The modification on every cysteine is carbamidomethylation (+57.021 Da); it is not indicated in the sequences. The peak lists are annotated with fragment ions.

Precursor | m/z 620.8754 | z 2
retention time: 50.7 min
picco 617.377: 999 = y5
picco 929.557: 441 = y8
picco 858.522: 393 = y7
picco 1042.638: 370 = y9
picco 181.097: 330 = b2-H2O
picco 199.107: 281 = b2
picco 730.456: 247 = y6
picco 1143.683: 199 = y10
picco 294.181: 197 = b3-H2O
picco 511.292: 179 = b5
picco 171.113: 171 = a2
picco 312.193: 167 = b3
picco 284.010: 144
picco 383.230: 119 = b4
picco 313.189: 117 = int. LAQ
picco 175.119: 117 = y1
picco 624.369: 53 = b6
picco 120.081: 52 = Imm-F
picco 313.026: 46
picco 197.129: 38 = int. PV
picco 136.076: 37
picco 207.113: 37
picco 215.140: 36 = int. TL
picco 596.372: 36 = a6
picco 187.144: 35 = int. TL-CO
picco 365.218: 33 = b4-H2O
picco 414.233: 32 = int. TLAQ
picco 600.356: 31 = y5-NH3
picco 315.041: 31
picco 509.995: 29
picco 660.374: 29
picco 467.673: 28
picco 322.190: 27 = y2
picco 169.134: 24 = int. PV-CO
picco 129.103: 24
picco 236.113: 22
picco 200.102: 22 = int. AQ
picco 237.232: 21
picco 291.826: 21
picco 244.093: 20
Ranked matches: {"PTLAQIPVVFR": "high"}
Elemental formula: C59H97N15O14; Error: +1.9 ppm; Explained intensity: 91%; Source protein: Evolutionarily conserved signaling intermediate in Toll pathway, mitochondrial (ECSIT, Q9BQ95); Position in protein: 382-392; Precursor neutral mass: 1239.736 Da; Residues the ladder does not order: P7-V9

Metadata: Sample: Homo sapiens. Ion dissociation was performed by HCD.